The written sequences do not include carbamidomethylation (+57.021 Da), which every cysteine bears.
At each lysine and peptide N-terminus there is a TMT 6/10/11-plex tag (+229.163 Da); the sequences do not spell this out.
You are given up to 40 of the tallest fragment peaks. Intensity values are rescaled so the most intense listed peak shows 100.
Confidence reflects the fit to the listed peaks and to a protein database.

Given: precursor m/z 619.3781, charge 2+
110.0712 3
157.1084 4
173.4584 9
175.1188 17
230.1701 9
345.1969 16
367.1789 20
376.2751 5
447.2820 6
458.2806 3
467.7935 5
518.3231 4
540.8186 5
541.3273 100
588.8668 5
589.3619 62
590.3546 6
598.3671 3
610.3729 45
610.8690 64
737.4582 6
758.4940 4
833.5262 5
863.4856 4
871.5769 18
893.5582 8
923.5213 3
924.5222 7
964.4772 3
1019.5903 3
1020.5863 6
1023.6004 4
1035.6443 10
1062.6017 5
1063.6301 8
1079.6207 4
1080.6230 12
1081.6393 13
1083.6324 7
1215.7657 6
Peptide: DLPLLLFR, carrying a sodium ion in place of a proton (+21.982 Da) at an undetermined site
Confidence in the match: 30%
Alternative assignments: none
Fragment matches: {"y1-H2O+": 157.1084, "y1+": 175.1188, "cleaved tag": 230.1701, "b1+": 367.1789, "p-H2O++": 610.3729, "p-NH3++": 610.8690, "y6+": 758.4940, "y7+": 871.5769, "a7+": 1035.6443, "b7+": 1063.6301}

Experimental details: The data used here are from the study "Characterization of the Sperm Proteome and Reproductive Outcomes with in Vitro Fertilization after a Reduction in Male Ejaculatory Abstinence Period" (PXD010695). The sample was obtained from Homo sapiens. Recorded for this sample: material: sperm from semen; clinical group: normal. Digestion enzyme: trypsin. Mass spectrometer Orbitrap Fusion, fragmentation HCD.